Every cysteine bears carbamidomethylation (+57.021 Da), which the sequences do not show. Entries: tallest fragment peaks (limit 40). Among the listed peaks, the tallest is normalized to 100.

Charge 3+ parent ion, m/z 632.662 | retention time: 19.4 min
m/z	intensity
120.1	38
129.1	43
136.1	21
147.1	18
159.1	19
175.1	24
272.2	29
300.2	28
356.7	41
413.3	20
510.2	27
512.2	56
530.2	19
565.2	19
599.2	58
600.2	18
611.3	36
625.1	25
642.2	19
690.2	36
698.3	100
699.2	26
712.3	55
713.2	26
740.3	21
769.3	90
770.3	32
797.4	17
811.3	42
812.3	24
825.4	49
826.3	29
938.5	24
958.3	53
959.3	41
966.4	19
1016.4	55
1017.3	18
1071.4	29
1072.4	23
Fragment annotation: 175.1 [y1+]; 272.2 [y2+]; 510.2 [y4+]; 740.3 [y6+]; 811.3 [y7+]; 958.3 [y8+]; 1071.4 [y9+]; 599.2 [b5+]; 300.2 [b5++]; 712.3 [b6+]; 356.7 [b6++]; 825.4 [b7+]; 413.3 [b7++]; 938.5 [b8+]; 129.1 [a1+]; 797.4 [a7+]; 120.1 [imm F]; 600.2 [b5+ M+1]; 812.3 [y7+ M+1]; 826.3 [b7+ M+1]; 959.3 [y8+ M+1]; 1072.4 [y9+ M+1]
Proposed peptide: RAENQLIIFADDTHPR (prob. 99%)
Modified residues: none
Source protein: Splicing factor 3B subunit 3 (Sf3b3, Q9W0M7)
Residues: 1026-1041
Neutral mass: 1894.964 Da
Stretches of unproven order: R1-Q5, T13-H14

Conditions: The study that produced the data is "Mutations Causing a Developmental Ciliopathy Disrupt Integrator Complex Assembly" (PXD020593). The study's record names Drosophila melanogaster and Homo sapiens. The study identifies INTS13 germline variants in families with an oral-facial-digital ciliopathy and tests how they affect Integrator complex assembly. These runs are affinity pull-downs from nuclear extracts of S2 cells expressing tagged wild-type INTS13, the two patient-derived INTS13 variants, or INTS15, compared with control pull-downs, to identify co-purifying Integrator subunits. Peptides were produced with trypsin as the protease. Acquisition was done on Orbitrap Fusion. Fragment tolerance: 0.5 m/z.